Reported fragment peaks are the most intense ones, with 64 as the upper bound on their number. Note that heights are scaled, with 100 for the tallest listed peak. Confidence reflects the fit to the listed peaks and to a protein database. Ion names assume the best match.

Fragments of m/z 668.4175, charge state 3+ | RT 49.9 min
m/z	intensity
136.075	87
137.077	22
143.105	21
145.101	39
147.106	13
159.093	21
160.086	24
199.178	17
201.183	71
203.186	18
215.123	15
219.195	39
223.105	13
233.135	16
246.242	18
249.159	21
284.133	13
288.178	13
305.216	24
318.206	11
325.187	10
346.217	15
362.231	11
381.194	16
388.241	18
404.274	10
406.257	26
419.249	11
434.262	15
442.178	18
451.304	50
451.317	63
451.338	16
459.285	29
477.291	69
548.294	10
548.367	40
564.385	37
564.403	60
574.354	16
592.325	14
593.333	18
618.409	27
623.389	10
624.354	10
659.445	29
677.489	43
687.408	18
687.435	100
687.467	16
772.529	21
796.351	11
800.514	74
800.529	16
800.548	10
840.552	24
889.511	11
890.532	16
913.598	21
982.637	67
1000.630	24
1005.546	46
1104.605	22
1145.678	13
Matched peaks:
Y immonium: 136.075
Y immonium+i: 137.077
b1: 406.257
y1: 451.317
b2-H2O: 459.285
b2: 477.291
y2: 564.403
b3: 574.354
y3: 677.489
internal PLLLSY: 687.408
b4: 687.435
b5: 800.514
y4: 840.552
b6: 913.598
b7-H2O: 982.637
b7: 1000.630
b8-H2O: 1145.678
Putative peptide: (+304.21)-TAPLLLSYYLIK(+304.21) (prob. 99%)
Mods: an iTRAQ 8-plex tag on the N-terminus and an iTRAQ 8-plex tag on K12
Formula: C83[13C]14H159N19[15N]2O23
Theoretical neutral mass: 2002.2328 Da
Mass error: -1.1 ppm
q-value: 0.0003
Protein match: Nuclear pore complex protein Nup160 (Nup160, Q9Z0W3)
Location: 732-743
Species: Mus musculus

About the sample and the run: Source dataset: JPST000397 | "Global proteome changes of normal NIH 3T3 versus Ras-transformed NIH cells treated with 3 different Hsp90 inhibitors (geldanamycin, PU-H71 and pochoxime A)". Species: Mus musculus. Conditions of this sample: material: cultured fibroblast cells; time: 24 h treatment; medium: DMEM with 10% fetal bovine serum; mixed in run: normal NIH-3T3 and Ras-transformed NIH-3T3 cells treated with vehicle (DMSO), geldanamycin, PU-H71 or pochoxime A. Proteolytic enzyme: trypsin. Which instrument? TripleTOF 5600.